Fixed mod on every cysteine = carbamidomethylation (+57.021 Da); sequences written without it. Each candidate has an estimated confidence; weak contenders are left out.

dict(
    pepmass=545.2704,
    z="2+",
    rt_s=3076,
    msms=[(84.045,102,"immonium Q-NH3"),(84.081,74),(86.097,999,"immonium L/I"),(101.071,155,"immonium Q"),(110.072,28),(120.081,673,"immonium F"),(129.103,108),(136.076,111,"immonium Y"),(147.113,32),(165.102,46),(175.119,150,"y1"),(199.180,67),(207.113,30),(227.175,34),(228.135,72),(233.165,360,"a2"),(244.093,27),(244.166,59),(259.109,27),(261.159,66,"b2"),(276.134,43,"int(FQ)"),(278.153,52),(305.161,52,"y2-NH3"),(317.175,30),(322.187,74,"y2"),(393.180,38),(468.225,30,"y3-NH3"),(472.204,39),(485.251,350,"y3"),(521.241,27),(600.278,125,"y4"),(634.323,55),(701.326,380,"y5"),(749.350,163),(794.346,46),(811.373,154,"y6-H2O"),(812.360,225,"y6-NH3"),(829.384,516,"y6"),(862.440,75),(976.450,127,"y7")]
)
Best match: LFQTDYFR
P(correct): 99%
Mods: none
Monoisotopic mass: 1088.5291 Da
Precursor error: -2.6 ppm
Matched intensity: 81%
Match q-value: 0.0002

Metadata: The biological source of the sample is Schistosoma mansoni. Sample conditions: material: esophageal fragment; time: adult, 45 days after mouse infection. Digestion protease: trypsin.